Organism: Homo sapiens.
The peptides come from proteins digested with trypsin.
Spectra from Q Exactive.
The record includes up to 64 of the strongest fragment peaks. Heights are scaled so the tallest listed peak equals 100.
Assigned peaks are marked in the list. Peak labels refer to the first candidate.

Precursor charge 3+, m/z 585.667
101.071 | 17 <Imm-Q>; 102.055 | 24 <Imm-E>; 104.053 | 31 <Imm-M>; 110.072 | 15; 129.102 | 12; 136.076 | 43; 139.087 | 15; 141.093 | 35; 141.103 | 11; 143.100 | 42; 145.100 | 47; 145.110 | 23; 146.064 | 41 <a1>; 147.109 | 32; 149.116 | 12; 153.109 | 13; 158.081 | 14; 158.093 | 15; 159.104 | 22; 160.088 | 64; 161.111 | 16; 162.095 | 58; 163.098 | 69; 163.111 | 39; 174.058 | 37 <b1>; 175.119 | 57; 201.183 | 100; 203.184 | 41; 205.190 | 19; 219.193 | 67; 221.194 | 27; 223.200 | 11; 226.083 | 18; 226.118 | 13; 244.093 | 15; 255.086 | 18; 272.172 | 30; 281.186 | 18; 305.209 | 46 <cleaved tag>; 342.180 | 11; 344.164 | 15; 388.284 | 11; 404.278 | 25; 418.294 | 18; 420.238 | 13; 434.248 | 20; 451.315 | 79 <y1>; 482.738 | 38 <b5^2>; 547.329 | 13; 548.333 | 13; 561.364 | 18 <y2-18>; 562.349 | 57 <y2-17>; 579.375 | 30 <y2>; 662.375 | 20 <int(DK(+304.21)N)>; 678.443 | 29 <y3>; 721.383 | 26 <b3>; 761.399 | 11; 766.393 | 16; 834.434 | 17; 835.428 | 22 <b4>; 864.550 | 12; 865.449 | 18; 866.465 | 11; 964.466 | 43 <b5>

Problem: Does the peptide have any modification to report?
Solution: Yes. Modification list: acetylation on the N-terminus, an iTRAQ 8-plex tag on K3 and an iTRAQ 8-plex tag on K9.

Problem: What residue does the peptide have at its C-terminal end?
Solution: Lysine, i.e. K.

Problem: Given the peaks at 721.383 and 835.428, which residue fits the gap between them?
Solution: The observed gap, 114.045, agrees with the residue mass of asparagine (N), 114.043.

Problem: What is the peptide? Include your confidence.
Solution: (+42.01)-MDK(+304.21)NELVQK(+304.21)
P(correct): 0.99

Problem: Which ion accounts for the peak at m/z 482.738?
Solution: Assignment for m/z 482.738: b5^2, i.e. the first 5 residues (MDKNE), charge 2+.

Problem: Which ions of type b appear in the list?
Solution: b1, b3, b4 and b5.

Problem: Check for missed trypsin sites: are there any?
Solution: 1, located after K3.

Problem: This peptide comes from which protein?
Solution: 14-3-3 protein zeta/delta (YWHAZ, P63104), residues 1 to 9.